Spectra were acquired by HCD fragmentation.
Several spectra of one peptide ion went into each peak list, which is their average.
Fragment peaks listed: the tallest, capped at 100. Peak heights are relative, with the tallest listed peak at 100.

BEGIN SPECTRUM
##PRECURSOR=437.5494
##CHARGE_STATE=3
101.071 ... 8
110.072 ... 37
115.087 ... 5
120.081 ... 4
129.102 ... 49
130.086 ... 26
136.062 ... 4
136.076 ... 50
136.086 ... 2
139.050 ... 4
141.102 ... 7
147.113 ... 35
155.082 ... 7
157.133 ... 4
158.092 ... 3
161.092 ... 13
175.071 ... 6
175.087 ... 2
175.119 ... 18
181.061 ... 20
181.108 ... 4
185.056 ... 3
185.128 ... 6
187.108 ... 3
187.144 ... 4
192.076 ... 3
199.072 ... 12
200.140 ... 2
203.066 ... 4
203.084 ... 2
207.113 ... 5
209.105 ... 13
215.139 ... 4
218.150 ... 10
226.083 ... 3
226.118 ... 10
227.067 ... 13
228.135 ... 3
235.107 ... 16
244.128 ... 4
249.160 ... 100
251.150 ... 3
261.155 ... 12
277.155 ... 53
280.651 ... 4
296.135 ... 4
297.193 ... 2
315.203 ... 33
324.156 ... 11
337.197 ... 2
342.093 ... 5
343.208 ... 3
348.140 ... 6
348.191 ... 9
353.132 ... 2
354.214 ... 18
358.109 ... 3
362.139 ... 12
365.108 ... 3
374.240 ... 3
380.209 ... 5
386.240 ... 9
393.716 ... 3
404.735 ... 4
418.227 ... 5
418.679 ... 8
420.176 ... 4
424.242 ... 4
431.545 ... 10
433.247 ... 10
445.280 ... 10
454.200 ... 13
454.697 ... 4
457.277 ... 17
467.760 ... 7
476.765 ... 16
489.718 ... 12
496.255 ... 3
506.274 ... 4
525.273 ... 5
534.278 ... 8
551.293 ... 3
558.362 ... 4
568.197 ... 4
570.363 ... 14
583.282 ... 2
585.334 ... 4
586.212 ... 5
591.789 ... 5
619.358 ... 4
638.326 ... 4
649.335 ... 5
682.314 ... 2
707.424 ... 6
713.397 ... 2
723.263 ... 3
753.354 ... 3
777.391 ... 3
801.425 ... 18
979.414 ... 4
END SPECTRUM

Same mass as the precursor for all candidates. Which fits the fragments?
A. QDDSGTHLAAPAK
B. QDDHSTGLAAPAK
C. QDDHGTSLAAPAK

Choice A, QDDSGTHLAAPAK. Matched b and y ions by option: 13 for A, 9 for B and 9 for C.

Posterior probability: 99%
Ions assigned: a1 at 101.07, imm(H) at 110.07, y1-H2O at 129.10, y1-NH3 at 130.09, y1 at 147.11, y2-H2O at 200.14, y2 at 218.15, b2-H2O at 226.08, b2-NH3 at 227.07, int(GTH) at 296.14, y3-H2O at 297.19, y3 at 315.20, b3-NH3 at 342.09, y7++ at 354.21, b7-H2O++ at 362.14, y4 at 386.24, y8++ at 404.74, b8-H2O++ at 418.68, y9-H2O++ at 424.24, parent-H2O+++ at 431.55, y9++ at 433.25, b9-H2O++ at 454.20, b9-H2O++ M+1 at 454.70, y5 at 457.28, y10-H2O++ at 467.76, y10++ at 476.77, b10-H2O++ at 489.72, y11-H2O++ at 525.27, y11++ at 534.28, y6 at 570.36, y12-NH3++ at 583.28, b6-H2O at 586.21, y12++ at 591.79, y7 at 707.42, b7-H2O at 723.26, b10-NH3 at 979.41